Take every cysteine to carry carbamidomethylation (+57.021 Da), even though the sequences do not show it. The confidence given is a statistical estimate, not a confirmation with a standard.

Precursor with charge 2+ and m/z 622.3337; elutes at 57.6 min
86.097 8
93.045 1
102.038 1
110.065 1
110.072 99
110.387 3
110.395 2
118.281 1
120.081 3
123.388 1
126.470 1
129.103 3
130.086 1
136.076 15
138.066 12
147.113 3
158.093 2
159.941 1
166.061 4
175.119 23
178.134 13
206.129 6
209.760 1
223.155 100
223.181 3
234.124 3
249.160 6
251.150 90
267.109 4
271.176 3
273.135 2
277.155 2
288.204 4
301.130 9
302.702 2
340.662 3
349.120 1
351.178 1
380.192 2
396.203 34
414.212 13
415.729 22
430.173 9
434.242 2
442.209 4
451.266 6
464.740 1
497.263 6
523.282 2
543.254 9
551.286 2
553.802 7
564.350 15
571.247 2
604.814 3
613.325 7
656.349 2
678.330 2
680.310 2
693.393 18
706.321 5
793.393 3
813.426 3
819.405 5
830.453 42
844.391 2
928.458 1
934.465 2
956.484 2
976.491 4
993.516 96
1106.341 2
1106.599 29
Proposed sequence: HLYHELYLR - 99%
Modified residues: none | Elemental formula: C59H86N16O14 | Precursor error: +1.5 ppm | Share of listed intensity explained: 86% | Protein: Large ribosomal subunit protein eL19 (rpl-19, O02639) | Organism: Caenorhabditis elegans
Fragment ions: 223.16 = a2 | 110.07 = immonium H | 993.52 = y7 | 251.15 = b2 | 830.45 = y6 | 396.20 = b3-H2O | 1106.60 = y8 | 175.12 = y1 | 415.73 = y6^2 | 693.39 = y5 | 564.35 = y4 | 136.08 = immonium Y | 414.21 = b3 | 301.13 = internal YH | 430.17 = internal YHE | 543.25 = internal LYHE | 86.10 = immonium L/I | 553.80 = y8^2 | 613.33 = parent-H2O^2 | 451.27 = y3 | 497.26 = y7^2 | 249.16 = internal LY-CO | 288.20 = y2 | 976.49 = y7-NH3 | 267.11 = internal HE | 813.43 = y6-NH3 | 271.18 = y2-NH3 | 793.39 = b6 | 340.66 = b5^2 | 273.14 = internal YH-CO | 277.16 = internal LY | 380.19 = internal HEL | 680.31 = b5 | 434.24 = y3-NH3 | 158.09 = y1-NH3

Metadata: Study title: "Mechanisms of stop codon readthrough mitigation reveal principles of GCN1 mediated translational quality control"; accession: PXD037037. The study covers Caenorhabditis elegans and Homo sapiens. The digest was prepared with trypsin. Instrument: Q Exactive HF (fragmentation by HCD).